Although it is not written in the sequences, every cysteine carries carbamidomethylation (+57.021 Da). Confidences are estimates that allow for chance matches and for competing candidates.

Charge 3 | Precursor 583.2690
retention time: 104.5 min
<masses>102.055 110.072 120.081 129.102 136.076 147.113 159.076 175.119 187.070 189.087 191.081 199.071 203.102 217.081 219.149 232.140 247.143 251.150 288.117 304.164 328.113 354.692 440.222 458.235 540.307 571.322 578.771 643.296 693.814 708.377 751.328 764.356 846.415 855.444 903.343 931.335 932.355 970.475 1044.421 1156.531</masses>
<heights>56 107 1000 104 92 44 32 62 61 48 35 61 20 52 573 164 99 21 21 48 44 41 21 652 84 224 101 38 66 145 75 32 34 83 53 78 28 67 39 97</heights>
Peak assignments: nothing assigned
Proposed peptides: none found
Neutral mass: 1746.785 Da

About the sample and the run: Cleaved with trypsin. For these measurements the instrument was Q Exactive.